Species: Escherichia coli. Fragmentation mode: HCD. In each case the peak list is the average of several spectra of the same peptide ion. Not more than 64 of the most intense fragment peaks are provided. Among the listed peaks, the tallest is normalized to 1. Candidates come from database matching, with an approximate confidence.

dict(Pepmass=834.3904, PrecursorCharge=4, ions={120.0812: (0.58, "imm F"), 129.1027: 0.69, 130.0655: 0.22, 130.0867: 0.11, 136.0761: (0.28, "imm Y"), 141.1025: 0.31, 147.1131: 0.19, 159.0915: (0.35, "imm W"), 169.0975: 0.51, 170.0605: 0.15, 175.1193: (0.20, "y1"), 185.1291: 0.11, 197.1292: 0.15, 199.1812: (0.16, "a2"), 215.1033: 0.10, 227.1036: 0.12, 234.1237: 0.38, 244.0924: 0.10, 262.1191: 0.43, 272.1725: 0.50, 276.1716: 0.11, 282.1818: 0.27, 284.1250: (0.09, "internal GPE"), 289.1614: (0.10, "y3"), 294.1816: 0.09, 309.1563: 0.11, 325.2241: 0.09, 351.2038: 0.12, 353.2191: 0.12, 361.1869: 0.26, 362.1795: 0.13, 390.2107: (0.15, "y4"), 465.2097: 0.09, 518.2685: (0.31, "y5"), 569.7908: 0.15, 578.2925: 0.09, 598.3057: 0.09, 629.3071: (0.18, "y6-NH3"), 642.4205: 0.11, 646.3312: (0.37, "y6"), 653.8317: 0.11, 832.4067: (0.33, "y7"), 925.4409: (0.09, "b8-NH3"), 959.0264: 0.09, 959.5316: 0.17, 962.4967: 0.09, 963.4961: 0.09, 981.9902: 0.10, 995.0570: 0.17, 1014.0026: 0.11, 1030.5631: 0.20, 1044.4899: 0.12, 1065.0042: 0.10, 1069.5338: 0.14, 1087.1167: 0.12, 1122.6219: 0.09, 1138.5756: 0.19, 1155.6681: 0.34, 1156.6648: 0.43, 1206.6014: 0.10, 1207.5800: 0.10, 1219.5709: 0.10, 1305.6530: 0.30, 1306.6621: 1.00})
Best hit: LLDQFNNPDN[Deamidated]PYAHYTTTGPEIWQQTGGR
Reliability: very weak
Other candidates: LLDQFN[Deamidated]NPDNPYAHYTTTGPEIWQQTGGR (very weak); LLDQFNN[Deamidated]PDNPYAHYTTTGPEIWQQTGGR (very weak)
Localization is not certain.